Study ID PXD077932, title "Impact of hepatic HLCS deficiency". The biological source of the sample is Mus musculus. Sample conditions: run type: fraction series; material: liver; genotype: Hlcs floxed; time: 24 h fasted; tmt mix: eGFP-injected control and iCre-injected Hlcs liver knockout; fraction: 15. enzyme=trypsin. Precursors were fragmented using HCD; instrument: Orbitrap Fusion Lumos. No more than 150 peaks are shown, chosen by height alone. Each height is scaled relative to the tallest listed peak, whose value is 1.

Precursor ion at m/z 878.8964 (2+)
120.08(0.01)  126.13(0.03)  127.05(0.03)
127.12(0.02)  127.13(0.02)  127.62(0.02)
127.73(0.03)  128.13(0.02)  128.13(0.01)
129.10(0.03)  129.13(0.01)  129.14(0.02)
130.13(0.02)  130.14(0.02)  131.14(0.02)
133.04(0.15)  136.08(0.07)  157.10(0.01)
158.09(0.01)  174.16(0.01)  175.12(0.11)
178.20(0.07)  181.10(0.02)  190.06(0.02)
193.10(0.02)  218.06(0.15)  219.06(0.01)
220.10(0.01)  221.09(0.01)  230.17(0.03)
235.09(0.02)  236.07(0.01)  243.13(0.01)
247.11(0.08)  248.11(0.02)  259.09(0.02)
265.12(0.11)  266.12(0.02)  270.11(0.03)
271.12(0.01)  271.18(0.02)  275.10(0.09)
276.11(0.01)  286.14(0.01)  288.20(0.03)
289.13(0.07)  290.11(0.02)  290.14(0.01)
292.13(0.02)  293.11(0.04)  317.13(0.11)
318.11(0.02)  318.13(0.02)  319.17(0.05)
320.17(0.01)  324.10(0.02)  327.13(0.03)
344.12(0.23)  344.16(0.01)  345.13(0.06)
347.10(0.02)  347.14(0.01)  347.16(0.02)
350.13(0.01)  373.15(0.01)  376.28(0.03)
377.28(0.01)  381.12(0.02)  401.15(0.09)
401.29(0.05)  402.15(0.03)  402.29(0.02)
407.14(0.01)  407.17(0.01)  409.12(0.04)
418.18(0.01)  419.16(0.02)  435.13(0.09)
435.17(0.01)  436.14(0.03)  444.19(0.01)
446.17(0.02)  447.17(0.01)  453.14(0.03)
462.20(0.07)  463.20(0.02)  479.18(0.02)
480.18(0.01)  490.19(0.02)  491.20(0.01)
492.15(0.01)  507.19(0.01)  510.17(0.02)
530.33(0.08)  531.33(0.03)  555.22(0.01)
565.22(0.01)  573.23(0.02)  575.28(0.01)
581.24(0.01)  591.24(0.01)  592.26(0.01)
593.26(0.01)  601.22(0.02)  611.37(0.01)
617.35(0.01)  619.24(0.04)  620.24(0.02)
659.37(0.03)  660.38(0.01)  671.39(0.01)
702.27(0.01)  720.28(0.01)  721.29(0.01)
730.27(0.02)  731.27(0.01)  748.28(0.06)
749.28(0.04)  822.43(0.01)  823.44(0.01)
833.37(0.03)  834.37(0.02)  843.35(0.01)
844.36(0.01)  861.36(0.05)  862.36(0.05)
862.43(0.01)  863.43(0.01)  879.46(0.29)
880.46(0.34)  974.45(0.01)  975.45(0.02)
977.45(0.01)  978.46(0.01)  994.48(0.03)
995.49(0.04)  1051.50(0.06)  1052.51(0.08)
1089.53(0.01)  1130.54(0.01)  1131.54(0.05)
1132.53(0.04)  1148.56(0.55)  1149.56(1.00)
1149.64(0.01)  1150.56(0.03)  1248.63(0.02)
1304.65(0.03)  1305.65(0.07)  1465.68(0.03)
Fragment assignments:
175.12	y1
288.20	y2
401.29	y3
530.33	y4
659.37	y5
822.43	y6
994.48	y8
1051.50	y9
1148.56	y10
1304.65	y12
293.11	b2
453.14	b3
510.17	b4
158.09	y1-NH3
271.18	y2-NH3
862.43	y7-NH3
977.45	y8-NH3
1130.54	y10-H2O
1131.54	y10-NH3
275.10	b2-H2O
435.13	b3-H2O
492.15	b4-H2O
265.12	a2
270.11	int. PGD
317.13	int. C[Carbamidomethyl]GV
327.13	int. PGDG
350.13	int. GYE
381.12	int. YC[Carbamidomethyl]G
479.18	int. GYEE
490.19	int. PGDGY
619.24	int. PGDGYE
133.04	imm(C(cam))
136.08	imm(Y)
126.13	reporter ion
127.12	reporter ion
127.13	reporter ion
128.13	reporter ion
128.13	reporter ion
129.13	reporter ion
129.14	reporter ion
130.13	reporter ion
130.14	reporter ion
131.14	reporter ion
266.12	a2 iso1
276.11	b2-H2O iso1
318.13	int. C[Carbamidomethyl]GV iso1
402.29	y3 iso1
436.14	b3-H2O iso1
480.18	int. GYEE iso1
491.20	int. PGDGY iso1
531.33	y4 iso1
620.24	int. PGDGYE iso1
660.38	y5 iso1
978.46	y8-NH3 iso1
1132.53	y10-NH3 iso1
Ranked matches:
1. EYC[Carbamidomethyl]GVPGDGYEELIR (prob. 0.99)
Modified residues: carbamidomethylation on C3 | Error: +0.5 ppm | Bond coverage: 12 of 14 | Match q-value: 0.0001 | Species: Mus musculus | Observed mass: 1755.778 Da | Stretches of unproven order: E1-Y2, D8-G9